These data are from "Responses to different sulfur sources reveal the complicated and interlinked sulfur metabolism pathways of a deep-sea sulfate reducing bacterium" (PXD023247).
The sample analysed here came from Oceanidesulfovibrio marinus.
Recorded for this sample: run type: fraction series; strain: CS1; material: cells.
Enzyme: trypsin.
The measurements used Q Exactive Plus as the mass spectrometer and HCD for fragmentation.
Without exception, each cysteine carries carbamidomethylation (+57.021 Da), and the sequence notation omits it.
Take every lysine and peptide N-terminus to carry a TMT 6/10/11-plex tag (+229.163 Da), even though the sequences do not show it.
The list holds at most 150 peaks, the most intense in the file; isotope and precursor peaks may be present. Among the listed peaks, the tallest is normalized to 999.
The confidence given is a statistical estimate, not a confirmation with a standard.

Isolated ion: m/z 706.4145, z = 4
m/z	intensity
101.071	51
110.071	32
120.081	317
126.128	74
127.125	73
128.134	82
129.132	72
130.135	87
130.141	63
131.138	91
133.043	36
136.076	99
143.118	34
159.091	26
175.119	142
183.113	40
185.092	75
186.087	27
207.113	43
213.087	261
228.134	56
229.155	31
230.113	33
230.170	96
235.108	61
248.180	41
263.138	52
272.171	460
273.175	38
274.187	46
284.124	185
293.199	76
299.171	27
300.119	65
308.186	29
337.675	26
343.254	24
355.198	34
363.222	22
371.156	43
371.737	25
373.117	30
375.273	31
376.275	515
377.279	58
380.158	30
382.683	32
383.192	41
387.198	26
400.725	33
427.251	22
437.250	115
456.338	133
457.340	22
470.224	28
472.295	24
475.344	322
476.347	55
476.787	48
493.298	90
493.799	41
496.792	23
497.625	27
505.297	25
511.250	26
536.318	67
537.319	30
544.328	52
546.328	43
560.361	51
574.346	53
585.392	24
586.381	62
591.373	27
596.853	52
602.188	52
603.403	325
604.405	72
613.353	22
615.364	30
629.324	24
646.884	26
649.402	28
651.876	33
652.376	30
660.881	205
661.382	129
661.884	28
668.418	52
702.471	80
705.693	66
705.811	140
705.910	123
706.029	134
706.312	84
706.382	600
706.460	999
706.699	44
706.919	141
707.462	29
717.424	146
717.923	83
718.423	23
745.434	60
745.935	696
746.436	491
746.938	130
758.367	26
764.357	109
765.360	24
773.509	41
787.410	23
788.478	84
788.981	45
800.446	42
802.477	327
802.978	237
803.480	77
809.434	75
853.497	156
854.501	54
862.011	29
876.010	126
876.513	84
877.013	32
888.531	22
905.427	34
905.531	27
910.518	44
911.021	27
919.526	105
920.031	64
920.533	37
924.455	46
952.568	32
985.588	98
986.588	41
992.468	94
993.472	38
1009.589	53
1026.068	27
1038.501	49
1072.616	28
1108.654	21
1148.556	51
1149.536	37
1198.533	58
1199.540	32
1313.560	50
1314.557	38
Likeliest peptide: KEFEVTQLGIFSPDAVQVK (confident, 99%)
Formula: C122[13C]12H215N26[15N]3O36 | Monoisotopic mass: 2821.6198 Da | Explained intensity: 53% | Bonds covered: 15 of 18 | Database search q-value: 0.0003 | Precursor neutral mass: 2821.629 Da | Residues whose order the peaks leave open: K1-E4
Matched peaks:
b9++ 745.94
y1 376.28
b9++ iso1 746.44
b10++ 802.48
y3 603.40
y2 475.34
imm F 120.08
internal-PD 213.09
b10++ iso1 802.98
b7++ 660.88
internal-PDA 284.12
b8++ 717.42
b9++ iso2 746.94
b7++ iso1 661.38
b11++ 876.01
b12++ 919.53
y7 985.59
tag ion 230.17
reporter ion 131.14
y7++ 493.30
reporter ion 130.14
b11++ iso1 876.51
b8++ iso1 717.92
reporter ion 128.13
y4 702.47
b10++ iso2 803.48
internal-SP 185.09
reporter ion 126.13
reporter ion 127.13
reporter ion 129.13
y3 iso1 604.41
internal-SPD 300.12
b12++ iso1 920.03
reporter ion 130.14
y3-NH3 586.38
internal-FS 235.11
y1 iso1 377.28
internal-VQ 228.13
y2 iso1 476.35
b6++ 596.85
imm Q 101.07
b12-H2O++ 910.52
b5++ 546.33
internal-SPDA 371.16
internal-FS-CO 207.11
y5 773.51
y7++ iso1 493.80
y7 iso1 986.59
internal-PDAV 383.19
b12++ iso2 920.53
internal-TQ 230.11
b7-H2O++ 651.88
b11++ iso2 877.01
b7-H2O++ iso1 652.38
y8 1072.62
b7++ iso2 661.88
internal-QLG 299.17
b12-H2O++ iso1 911.02
internal-PDAVQ 511.25
y3-H2O 585.39
b4++ 496.79
b8++ iso2 718.42
y6 888.53